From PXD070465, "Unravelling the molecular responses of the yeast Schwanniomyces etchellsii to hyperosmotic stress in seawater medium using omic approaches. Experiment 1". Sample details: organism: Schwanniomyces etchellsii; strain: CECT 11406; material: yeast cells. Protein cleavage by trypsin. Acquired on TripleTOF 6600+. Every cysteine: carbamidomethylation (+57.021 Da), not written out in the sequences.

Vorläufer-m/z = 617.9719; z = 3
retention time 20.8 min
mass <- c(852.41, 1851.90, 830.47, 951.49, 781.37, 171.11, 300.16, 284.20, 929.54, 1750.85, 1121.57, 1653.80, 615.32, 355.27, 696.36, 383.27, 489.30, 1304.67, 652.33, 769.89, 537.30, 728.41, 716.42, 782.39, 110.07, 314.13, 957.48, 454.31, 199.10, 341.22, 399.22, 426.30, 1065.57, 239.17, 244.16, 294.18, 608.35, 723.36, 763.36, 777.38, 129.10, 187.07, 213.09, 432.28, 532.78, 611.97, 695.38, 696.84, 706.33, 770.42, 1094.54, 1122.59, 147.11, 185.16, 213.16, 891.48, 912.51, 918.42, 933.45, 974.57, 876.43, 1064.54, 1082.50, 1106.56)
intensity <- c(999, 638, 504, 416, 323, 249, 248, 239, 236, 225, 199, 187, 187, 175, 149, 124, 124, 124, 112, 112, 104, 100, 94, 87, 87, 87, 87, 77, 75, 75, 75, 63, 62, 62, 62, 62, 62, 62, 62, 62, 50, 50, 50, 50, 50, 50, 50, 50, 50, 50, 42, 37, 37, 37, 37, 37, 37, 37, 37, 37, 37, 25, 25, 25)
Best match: TPDFSPLHNDLPSHFK (very high, 99%)
Intensity explained: 32%
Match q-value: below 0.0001
Observed mass: 1850.894 Da
Order not fixed by the main ion series: P6-L7, N9-D10, P12-H14
Marked peaks: 110.07 imm(H) | 129.10 y1-H2O | 147.11 y1 | 171.11 a2 | 199.10 b2 | 294.18 y2 | 314.13 b3 | 611.97 precursor-H2O^3+ | 615.32 y5 | 696.36 y12^2+ | 728.41 y6 | 769.89 y13^2+ | 957.48 y8 | 1094.54 y9 | 1304.67 y11 | 1653.80 y14 | 1750.85 y15 | 1851.90 precursor